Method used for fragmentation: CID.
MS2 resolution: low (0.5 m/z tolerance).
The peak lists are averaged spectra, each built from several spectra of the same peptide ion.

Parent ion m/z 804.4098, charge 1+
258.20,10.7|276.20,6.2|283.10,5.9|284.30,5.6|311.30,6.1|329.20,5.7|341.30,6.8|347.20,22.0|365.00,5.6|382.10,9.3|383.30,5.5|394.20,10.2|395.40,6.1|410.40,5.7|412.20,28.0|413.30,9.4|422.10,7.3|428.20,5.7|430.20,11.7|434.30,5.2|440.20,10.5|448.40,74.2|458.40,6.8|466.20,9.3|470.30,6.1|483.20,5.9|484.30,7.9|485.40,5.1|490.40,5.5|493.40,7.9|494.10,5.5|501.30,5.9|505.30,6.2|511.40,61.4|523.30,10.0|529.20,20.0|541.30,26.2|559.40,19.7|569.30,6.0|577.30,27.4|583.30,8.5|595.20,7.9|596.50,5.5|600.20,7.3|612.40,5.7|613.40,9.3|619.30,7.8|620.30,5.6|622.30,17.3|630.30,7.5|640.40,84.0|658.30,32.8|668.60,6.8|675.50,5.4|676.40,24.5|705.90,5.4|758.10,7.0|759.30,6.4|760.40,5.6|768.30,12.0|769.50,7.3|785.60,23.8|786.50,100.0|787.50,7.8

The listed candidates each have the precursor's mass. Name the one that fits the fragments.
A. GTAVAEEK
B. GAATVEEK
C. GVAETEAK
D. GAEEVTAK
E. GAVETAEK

Choose E, GAVETAEK. Matched b and y ions by option: 4 for A, 4 for B, 5 for C, 3 for D and 8 for E.

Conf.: 99%
Fragment ions: {"y2-H2O": 258.20, "y3": 347.20, "y4-H2O or a5": 430.20, "b5-H2O": 440.20, "y4": 448.40, "b6-H2O": 511.40, "b6": 529.20, "y5": 577.30, "b7-H2O": 640.40, "b7": 658.30, "y6": 676.40, "precursor-H2O": 786.50}